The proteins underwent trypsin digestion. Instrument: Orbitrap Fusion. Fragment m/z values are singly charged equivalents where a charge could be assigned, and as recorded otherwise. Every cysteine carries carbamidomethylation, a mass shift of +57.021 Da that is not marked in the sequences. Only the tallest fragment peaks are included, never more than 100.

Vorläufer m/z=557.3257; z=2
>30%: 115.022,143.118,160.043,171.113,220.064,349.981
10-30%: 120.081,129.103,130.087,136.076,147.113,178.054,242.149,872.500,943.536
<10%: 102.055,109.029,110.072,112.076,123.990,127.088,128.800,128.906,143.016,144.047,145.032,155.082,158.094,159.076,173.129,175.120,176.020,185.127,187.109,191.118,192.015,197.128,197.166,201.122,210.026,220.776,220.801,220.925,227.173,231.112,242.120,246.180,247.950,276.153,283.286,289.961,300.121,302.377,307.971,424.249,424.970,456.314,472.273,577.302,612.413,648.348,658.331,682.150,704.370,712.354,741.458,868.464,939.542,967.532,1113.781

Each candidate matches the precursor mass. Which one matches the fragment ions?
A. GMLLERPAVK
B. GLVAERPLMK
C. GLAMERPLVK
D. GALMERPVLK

C, peptide GLAMERPLVK.

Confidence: very high
Identified fragments: 102.06 is E immonium; 129.10 is y1-H2O; 130.09 is y1-NH3; 143.12 is a2; 147.11 is y1; 171.11 is b2; 242.15 is b3; 246.18 is y2; 456.31 is y4; 472.27 is y8++; 612.41 is y5; 658.33 is b6; 741.46 is y6; 868.46 is b8; 872.50 is y7; 939.54 is a9; 943.54 is y8; 967.53 is b9